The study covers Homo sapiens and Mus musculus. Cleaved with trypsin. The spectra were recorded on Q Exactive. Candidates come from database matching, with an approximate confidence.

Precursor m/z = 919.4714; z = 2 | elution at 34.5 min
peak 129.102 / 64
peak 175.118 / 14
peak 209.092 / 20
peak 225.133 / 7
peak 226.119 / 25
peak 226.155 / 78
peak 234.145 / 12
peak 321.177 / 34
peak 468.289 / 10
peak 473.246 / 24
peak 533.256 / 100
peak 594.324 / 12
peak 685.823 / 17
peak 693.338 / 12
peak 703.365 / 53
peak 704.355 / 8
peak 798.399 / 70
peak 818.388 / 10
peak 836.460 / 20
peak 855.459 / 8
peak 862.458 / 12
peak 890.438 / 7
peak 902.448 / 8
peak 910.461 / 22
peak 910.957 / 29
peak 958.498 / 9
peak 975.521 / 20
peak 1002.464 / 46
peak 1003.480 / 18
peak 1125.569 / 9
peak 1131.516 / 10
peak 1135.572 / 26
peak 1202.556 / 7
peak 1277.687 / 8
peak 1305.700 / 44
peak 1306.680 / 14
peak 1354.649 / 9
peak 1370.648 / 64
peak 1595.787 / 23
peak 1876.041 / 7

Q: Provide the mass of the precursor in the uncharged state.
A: A neutral mass of 1836.928 Da follows from (m/z − 1.00728) × 2.

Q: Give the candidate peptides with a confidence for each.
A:
1. NKPKPAAEPSN[Deamidated]GIPDSSK (99%)

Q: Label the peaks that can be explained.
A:
533.256 → y5
226.155 → internal-KP
798.399 → y16^2
1370.648 → y14
129.102 → y1-H2O
703.365 → y7
1002.464 → y10
321.177 → y3
910.957 → p-NH3^2
1135.572 → b11
226.119 → b2-NH3
1595.787 → y16
910.461 → p-H2O^2
836.460 → b8
685.823 → y14^2
862.458 → y17^2
234.145 → y2
594.324 → internal-PKPAAE
1131.516 → y11
818.388 → y8
468.289 → b4
1202.556 → y12
225.133 → b2-H2O

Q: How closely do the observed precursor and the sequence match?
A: The error is +3.5 ppm relative to the theoretical m/z of 919.4682.

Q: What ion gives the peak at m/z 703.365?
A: m/z 703.365 represents y7, namely the last 7 residues (GIPDSSK), charge 1+.

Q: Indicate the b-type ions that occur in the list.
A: b4, b8 and b11.

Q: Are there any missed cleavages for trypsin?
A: No missed cleavages.